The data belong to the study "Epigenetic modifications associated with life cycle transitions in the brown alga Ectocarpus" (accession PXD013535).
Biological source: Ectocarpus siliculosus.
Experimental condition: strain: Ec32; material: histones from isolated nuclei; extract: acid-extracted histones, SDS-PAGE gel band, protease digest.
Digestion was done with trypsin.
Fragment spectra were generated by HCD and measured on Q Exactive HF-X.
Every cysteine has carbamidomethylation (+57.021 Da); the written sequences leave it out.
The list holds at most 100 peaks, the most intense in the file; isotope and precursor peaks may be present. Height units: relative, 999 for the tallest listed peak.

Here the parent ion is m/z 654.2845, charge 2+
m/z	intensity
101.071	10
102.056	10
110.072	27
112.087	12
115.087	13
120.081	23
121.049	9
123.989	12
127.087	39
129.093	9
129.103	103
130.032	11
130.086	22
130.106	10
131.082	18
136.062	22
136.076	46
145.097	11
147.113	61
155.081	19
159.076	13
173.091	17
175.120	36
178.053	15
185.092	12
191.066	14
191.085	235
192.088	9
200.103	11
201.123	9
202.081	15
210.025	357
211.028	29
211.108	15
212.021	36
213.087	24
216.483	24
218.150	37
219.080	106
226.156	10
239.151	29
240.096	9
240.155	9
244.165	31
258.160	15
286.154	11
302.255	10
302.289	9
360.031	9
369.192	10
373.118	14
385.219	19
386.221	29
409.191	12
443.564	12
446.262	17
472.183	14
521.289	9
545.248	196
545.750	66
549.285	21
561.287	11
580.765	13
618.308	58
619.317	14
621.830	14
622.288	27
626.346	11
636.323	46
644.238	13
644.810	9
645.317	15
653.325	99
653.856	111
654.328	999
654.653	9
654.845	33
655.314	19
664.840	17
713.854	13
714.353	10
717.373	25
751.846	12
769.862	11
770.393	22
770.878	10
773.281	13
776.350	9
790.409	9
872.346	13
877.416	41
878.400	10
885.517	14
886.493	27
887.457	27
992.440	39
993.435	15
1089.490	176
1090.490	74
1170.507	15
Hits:
1. M[Oxidation]APDCVGDEVAK [high]
PTMs: oxidation on M1; Elemental formula: C52H86N14O21S2; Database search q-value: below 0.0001; Protein match: Phosphoglycerate kinase (Esi_0151_0005, D8LFP9); Protein positions: 137-148; Taxon: Ectocarpus siliculosus; Measured neutral mass: 1306.554 Da
Annotated peaks:
ion	m/z
imm. E	102.056
y(1)-H2O	129.103
y(1)-NH3	130.086
y(1)-H2O M+1	130.106
y(1)	147.113
b(2)-CH4SO	155.081
a(2)	191.085
a(2) M+1	192.088
y(2)-NH3	201.123
y(2)	218.150
b(2)	219.080
int(PDC)	373.118
y(4)	446.262
int(PDCV)	472.183
y(10)^2	545.248
y(10)^2 M+1	545.750
y(5)	561.287
y(11)^2	580.765
y(6)	618.308
y(6) M+1	619.317
precursor-CH4SO^2	622.288
int(PDCVGD)	644.238
y(7)	717.373
y(8)	877.416
y(9)	992.440
y(9) M+1	993.435
y(10)	1089.490
y(10) M+1	1090.490